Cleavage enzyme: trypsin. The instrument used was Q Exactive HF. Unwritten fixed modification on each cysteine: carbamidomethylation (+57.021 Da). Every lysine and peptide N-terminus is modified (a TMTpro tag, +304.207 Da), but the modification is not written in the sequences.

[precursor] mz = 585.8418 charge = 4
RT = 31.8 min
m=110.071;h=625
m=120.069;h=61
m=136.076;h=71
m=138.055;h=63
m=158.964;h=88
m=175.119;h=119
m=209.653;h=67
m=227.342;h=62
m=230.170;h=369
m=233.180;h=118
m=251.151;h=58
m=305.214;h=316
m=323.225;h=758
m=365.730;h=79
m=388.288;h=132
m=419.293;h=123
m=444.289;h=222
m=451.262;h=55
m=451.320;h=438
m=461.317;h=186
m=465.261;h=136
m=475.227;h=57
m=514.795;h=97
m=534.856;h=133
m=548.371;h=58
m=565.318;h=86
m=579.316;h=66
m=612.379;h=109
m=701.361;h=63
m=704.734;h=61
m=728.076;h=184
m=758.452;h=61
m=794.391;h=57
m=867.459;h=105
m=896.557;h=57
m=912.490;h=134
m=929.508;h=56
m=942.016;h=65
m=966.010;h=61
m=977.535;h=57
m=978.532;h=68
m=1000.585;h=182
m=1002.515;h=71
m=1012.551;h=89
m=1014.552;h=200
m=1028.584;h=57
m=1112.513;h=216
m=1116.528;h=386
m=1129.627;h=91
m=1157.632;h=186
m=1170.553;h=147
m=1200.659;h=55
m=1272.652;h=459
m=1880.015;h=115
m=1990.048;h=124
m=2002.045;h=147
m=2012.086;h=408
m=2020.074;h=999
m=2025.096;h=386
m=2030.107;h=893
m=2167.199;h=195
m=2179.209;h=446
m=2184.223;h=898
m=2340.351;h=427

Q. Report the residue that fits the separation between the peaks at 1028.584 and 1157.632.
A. Difference 129.048, in line with glutamate (E) (residue mass 129.043).

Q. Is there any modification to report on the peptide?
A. No, none.

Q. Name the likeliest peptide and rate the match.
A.
  RPAENGVEDQGKK (prob. 0.99)

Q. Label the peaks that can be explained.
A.
* 305.214 = cleaved tag
* 451.320 = y1+
* 461.317 = b1+
* 465.261 = b6++
* 514.795 = b7++
* 534.856 = y4++
* 579.316 = b8++
* 612.379 = b3-NH3+
* 758.452 = b4+
* 912.490 = b6-NH3+
* 929.508 = b6+
* 1000.585 = a7+
* 1028.584 = b7+
* 1129.627 = a8+
* 1157.632 = b8+
* 1272.652 = b9+
* 2340.351 = p+

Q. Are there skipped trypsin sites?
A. The chain stayed uncut after K12, which makes 1.

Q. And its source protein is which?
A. Ribosome production factor 2 homolog (Rpf2, A0A8I5ZMX0), residues 298 to 310 (shared; other genes: 1).

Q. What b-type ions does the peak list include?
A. b1, b4, b6, b7, b8 and b9.